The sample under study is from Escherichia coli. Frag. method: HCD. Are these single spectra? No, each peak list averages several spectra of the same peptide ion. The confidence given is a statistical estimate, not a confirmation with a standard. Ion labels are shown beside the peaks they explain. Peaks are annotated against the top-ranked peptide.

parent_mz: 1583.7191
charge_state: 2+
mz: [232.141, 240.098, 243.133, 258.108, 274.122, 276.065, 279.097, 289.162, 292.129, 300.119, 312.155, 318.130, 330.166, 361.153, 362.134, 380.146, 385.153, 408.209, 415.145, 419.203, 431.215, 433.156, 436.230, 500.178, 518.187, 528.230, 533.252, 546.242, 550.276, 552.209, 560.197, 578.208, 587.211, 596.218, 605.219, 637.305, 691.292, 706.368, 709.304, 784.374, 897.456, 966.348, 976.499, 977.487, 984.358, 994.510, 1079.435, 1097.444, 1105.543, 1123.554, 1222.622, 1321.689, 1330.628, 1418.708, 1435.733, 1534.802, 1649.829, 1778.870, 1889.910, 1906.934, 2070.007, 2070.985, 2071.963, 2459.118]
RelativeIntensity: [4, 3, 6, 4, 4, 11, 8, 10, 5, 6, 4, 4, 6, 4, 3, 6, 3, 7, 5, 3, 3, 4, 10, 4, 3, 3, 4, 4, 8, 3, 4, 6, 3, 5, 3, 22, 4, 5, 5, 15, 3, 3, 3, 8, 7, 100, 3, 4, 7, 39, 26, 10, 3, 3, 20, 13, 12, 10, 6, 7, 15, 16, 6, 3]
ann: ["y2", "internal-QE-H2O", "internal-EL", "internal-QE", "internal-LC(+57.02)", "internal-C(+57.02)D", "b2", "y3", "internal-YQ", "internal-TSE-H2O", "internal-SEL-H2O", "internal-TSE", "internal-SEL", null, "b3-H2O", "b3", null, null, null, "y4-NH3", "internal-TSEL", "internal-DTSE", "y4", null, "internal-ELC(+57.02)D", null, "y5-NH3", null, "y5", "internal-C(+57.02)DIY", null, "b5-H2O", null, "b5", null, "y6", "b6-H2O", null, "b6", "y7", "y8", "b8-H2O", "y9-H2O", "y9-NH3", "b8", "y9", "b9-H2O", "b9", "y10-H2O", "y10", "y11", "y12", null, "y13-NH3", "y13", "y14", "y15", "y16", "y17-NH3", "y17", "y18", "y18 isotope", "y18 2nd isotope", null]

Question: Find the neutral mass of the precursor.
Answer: That works out to 3165.424 Da: (m/z − 1.00728) × 2.

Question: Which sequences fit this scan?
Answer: YDTSELC(+57.02)DIYQEDVNVVEPLFSNFGGR (firm, 99%)

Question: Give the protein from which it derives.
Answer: Regulator of ribonuclease activity A (rraA, P0A8R0), residues 3 to 29.

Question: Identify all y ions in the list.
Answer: y2, y3, y4, y5, y6, y7, y8, y9, y10, y11, y12, y13, y14, y15, y16, y17 and y18.

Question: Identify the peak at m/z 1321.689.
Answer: m/z 1321.689, ion y12, the last 12 residues (VVEPLFSNFGGR), charge 1+.